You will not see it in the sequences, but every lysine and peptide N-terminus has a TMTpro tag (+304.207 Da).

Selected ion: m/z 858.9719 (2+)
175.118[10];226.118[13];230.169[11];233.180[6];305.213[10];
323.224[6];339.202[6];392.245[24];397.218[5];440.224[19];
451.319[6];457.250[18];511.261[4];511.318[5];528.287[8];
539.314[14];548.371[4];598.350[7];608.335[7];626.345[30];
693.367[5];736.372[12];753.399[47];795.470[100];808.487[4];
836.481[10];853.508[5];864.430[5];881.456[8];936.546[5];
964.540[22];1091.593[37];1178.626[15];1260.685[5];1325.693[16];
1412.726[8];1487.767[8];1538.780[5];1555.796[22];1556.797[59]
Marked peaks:
  175.118 y1
  457.250 y4
  528.287 y5
  753.399 y8
  881.456 y9
  1091.593 y11
  1178.626 y12
  1325.693 y13
  392.245 b1
  539.314 b2
  626.345 b3
  836.481 b5
  964.540 b6
  1260.685 b10
  440.224 y4-NH3
  511.261 y5-NH3
  736.372 y8-NH3
  864.430 y9-NH3
  608.335 b3-H2O
  511.318 a2
  598.350 a3
  808.487 a5
  936.546 a6
  226.118 QP internal
  339.202 PLQ internal
  305.213 intact tag
Proposed sequence: SFSPLQPGAAPQGR
Match confidence: almost certain, 99%
Mods: only the fixed ones
Calculated mass: 1715.9280 Da
Matched intensity: 59%
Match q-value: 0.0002
Species: Mus musculus
Precursor neutral mass: 1715.929 Da
Residues the ladder does not order: P4-L5, P7-A9, P11-G13

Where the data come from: Taxon: Mus musculus. Sample details: strain: C57BL/6J; genotype: wild type; mixed in run: ages 6, 15, 24 and 30 months. The proteins had been digested by trypsin. Which instrument? Orbitrap Fusion Lumos.